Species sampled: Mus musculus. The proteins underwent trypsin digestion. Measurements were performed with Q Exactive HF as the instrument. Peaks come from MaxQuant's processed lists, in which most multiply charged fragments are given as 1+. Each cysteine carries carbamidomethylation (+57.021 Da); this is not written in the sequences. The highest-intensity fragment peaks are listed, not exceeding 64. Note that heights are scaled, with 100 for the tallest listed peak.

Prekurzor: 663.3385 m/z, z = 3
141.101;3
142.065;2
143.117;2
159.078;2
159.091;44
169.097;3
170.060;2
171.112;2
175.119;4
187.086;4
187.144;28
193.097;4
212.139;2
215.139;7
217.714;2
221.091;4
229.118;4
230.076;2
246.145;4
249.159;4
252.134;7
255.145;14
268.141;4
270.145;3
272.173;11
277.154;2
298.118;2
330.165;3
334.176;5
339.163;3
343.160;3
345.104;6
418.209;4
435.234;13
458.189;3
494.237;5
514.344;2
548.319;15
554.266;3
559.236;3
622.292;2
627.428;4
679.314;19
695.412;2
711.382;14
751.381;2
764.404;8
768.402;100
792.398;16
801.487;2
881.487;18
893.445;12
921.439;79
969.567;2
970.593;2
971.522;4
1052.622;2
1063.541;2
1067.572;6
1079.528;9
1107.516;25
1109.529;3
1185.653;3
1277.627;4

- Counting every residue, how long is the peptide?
  16 residues.

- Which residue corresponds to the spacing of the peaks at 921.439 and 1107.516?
  Gap 186.077: tryptophan (W), residue mass 186.079.

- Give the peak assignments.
  y1 +R	175.12
y2 +P	272.17
y3 +Y	435.23
y4 +I	548.32
y5 +Y	711.38
y6 +G	768.40
y7 +I	881.49
y8 +W	1067.57
b2 +(pyro)-QR	268.14
b4 +PE	494.24
b5 +Q	622.29
b6 +G	679.31
b7 +L	792.40
b8 +E	921.44
b9 +W	1107.52
b9++	554.27
b11 +IG	1277.63
y2-NH3	255.15
y3-NH3	418.21
y6-NH3	751.38
a7	764.40
a8	893.45
a9	1079.53
internal GL-CO	143.12
internal GL	171.11
internal GY-CO	193.10
internal GY	221.09
internal YI-CO	249.16
internal YI	277.15
internal IGY	334.18
Imm-W	159.09

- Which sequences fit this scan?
  (pyro)-QRPEQGLEWIGYIYPR, 99%

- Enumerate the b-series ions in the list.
  b2, b4, b5, b6, b7, b8, b9 and b11.

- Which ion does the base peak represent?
  Assignment for m/z 768.402: y6, i.e. the last 6 residues (GYIYPR), charge 1+.

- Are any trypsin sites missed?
  None.

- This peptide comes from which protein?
  Immunoglobulin heavy variable 1-78 (Ighv1-78, A0A0G2JGN3), residues 58 to 73.